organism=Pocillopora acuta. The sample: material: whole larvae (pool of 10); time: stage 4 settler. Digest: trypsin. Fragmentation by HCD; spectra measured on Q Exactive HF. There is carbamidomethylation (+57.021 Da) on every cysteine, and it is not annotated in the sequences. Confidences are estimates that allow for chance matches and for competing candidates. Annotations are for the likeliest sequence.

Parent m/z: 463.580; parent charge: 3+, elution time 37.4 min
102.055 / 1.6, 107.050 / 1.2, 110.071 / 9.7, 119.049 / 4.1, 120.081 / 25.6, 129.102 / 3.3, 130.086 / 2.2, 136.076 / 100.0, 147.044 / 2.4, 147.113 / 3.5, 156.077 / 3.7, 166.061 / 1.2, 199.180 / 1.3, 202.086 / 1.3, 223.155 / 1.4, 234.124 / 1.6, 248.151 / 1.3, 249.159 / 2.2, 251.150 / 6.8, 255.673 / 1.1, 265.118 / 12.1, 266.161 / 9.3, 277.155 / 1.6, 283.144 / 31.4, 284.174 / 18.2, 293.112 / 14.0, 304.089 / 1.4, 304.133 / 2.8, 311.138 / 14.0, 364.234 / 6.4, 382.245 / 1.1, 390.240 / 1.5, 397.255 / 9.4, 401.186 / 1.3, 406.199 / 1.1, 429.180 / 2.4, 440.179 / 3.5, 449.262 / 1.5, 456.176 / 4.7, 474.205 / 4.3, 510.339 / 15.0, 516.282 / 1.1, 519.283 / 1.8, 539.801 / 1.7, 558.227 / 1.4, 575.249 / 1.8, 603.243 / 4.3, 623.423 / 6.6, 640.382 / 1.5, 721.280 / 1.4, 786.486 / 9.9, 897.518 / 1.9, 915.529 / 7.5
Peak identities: y1 +K (147.11) | y2 +H (284.17) | y3 +L (397.26) | y4 +L (510.34) | y4^2 (255.67) | y5 +I (623.42) | y6 +Y (786.49) | y7 +E (915.53) | y8^2 +Y (539.80) | b2 +YF (311.14) | b3 +Y (474.21) | b4 +E (603.24) | y1-H2O (129.10) | y1-NH3 (130.09) | y2-H2O (266.16) | y7-H2O (897.52) | y7-H2O^2 (449.26) | a2 (283.14) | a4 (575.25) | int LH-CO (223.16) | int YI-CO (249.16) | int LH (251.15) | int YE-CO (265.12) | int YI (277.16) | int YE (293.11) | int LLH (364.23) | int YIL (390.24) | int EYI (406.20) | int FYE (440.18) | int YEY (456.18) | int EYIL (519.28) | E immonium (102.06) | H immonium (110.07) | F immonium (120.08) | Y immonium (136.08)
ID: YFYEYILLHK [0.99]
Formula: C71H97N13O16 | Theoretical neutral mass: 1387.7176 Da | Share of listed intensity explained: 91% | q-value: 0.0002 | Observed mass: 1387.718 Da